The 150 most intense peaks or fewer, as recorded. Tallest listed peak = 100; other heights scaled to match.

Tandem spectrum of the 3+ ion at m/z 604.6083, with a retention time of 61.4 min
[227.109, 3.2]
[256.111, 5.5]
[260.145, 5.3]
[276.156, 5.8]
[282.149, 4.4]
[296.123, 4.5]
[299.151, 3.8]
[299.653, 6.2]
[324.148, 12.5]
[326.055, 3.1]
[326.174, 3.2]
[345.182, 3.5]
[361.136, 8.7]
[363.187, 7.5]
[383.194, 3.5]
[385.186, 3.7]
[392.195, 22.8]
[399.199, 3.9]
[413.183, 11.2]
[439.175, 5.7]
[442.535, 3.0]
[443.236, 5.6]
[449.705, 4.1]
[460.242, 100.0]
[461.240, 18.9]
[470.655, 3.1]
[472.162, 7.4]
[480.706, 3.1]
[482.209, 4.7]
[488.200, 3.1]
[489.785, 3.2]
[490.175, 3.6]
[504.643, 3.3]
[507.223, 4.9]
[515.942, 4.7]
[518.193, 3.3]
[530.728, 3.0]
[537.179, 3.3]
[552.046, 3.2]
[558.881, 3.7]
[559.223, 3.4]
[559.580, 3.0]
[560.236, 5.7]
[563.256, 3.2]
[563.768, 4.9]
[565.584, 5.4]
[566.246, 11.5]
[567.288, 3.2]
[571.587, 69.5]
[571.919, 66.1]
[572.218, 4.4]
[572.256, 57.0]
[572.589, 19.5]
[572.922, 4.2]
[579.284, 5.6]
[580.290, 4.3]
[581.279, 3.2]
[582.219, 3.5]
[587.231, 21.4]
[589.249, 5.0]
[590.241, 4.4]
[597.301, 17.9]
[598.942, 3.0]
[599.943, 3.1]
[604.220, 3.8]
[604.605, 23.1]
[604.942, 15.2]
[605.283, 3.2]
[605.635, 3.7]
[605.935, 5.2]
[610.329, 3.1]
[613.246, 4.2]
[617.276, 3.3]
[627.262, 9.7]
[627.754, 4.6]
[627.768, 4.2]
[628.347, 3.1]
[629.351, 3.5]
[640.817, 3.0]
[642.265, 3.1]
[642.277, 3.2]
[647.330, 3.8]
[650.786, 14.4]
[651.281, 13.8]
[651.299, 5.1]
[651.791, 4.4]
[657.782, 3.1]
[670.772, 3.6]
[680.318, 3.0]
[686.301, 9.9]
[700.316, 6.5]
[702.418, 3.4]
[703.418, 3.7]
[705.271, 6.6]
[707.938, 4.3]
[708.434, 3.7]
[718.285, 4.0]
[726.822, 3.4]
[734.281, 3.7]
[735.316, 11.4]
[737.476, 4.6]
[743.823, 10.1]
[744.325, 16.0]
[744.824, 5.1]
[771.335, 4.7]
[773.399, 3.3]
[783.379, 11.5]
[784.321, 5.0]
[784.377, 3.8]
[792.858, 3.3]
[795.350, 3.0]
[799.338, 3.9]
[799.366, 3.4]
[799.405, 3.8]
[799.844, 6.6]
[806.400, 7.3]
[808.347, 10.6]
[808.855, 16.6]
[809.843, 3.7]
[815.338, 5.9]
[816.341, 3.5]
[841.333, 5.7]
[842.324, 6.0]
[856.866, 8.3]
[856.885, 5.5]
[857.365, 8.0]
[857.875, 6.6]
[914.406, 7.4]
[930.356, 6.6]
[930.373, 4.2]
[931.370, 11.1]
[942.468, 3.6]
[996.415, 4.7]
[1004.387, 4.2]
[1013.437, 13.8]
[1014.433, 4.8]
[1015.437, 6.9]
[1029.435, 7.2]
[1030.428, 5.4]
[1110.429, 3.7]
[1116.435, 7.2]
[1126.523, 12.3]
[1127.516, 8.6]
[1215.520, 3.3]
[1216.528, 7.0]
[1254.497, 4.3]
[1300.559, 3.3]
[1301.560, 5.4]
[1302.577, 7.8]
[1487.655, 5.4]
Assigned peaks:
276.156,y2+
299.151,y5++
324.148,internal-WH
326.174,b3+
345.182,y3-H2O+
361.136,internal-WC(pam)
363.187,y3+
383.194,y6-H2O++
392.195,y6++
413.183,internal-PEW
439.175,internal-DWH
449.705,y7++
460.242,y4+
472.162,internal-EWC(pam)-H2O
490.175,internal-EWC(pam)
507.223,y8++
518.193,internal-C(pam)LDD
563.768,y9++
571.587,y13+++
571.919,y13+++ M+1
572.256,y13+++ M+2
572.589,y13+++ M+3
579.284,y5-H2O+
580.290,y5-H2O+ M+1
587.231,internal-PEWC(pam)
597.301,y5+
598.942,prec-NH3+++
604.605,prec+++
604.942,prec+++ M+1
642.277,y10-NH3++
650.786,y10++
686.301,b5+
700.316,internal-PEWC(pam)L
735.316,y11-NH3++
743.823,y11++
744.325,y11++ M+1
744.824,y11++ M+2
783.379,y6+
784.377,y6+ M+1
799.338,y12-H2O++
799.366,b6+
799.844,y12-NH3++
808.347,y12++
808.855,y12++ M+1
815.338,internal-PEWC(pam)LD
816.341,internal-PEWC(pam)LD M+1
856.866,y13++
857.365,y13++ M+1
914.406,b7+
996.415,y8-NH3+
1013.437,y8+
1014.433,y8+ M+1
1029.435,b8+
1126.523,y9+
1215.520,b9+
1300.559,y10+
Interpretation: VPEWC(pam)LDDWHPSEK (99%)
Elemental formula: C82H114N20O25S
Intensity explained: 62%
Species: Homo sapiens
Measured neutral mass: 1810.803 Da

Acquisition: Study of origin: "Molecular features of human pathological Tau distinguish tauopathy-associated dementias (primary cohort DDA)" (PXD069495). organism=Homo sapiens. Experimental condition: material: cerebral cortex; clinical group: chronic traumatic encephalopathy; extract: sarkosyl-insoluble fraction. The enzyme used for digestion was trypsin. Run on timsTOF Pro.